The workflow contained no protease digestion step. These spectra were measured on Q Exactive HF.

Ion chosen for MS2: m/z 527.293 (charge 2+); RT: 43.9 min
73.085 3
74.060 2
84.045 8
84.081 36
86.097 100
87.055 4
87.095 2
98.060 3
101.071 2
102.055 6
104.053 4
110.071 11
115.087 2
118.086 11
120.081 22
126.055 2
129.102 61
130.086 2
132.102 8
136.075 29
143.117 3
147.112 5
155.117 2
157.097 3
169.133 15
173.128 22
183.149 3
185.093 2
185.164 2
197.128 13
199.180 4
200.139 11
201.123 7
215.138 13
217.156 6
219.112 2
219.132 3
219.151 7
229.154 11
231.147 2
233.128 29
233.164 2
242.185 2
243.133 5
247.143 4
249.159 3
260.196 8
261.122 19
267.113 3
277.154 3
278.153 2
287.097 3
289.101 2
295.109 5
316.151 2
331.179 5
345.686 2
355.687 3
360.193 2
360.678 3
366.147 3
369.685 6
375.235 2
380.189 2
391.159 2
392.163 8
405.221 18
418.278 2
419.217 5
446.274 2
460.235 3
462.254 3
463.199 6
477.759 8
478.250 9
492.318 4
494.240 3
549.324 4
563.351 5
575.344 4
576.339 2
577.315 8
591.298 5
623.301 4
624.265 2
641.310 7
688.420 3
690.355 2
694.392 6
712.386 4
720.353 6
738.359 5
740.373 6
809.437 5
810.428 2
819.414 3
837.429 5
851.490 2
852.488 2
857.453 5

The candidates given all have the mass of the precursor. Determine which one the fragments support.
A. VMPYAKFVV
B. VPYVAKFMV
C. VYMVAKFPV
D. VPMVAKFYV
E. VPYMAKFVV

E. Looking at matched b and y ions, we get 9 for A, 6 for B, 3 for C, 4 for D and 13 for E.

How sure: firm, 99%
Fragment ions: K-NH3 immonium 84.081; M immonium 104.053; y1 118.086; F immonium 120.081; Y immonium 136.075; a2 169.133; b2 197.128; y2 217.156; internal MAK 331.179; b6 2+ 345.686; b3 360.193; internal YMA 366.147; internal KFV 375.235; internal PYM 392.163; b7 2+ 419.217; internal AKFV 446.274; b8-NH3 2+ 460.235; internal PYMA 463.199; y8 2+ 477.759; internal MAKF 478.250; y4 492.318; internal YMAK 494.240; y5 563.351; internal PYMAK 591.298; b6 690.355; y6 694.392; internal PYMAKF 738.359; a7 809.437; b7-H2O 819.414; b7 837.429; y7 857.453